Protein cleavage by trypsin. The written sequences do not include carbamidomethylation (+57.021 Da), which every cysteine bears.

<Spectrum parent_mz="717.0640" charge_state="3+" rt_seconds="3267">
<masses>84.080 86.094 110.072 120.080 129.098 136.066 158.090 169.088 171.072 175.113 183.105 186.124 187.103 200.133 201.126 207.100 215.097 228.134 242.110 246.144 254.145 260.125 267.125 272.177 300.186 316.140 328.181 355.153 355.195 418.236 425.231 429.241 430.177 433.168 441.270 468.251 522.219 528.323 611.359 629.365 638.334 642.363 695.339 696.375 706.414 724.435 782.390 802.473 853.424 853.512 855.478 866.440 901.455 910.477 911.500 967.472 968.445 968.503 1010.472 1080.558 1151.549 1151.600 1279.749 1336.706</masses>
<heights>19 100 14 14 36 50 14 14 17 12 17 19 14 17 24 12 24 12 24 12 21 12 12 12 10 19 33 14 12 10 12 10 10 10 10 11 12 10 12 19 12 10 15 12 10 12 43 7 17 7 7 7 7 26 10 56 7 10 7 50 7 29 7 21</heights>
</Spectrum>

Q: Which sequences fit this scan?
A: VDIITGTLGKALGGASGGYTAAR [firm]

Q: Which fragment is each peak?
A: L/I immonium (86.09), y11 (967.47), y12 (1080.56), y8 (782.39), b3 (328.18), y13 (1151.60), y10 (910.48), b2 (215.10), int TGT-H2O (242.11), y15 (1336.71), K-NH3 immonium (84.08), int GK (186.12), y9 (853.42), y7 (695.34), y1-NH3 (158.09), a2 (187.10), int TGT (260.13), y1 (175.11), int LGG (228.13), b13-H2O++ (611.36), y6 (638.33), a3 (300.19), y4 (418.24), b4 (441.27), y20++ (911.50), b14-NH3 (1279.75), b19++ (866.44)

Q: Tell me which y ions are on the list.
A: y1, y4, y6, y7, y8, y9, y10, y11, y12, y13, y15 and y20.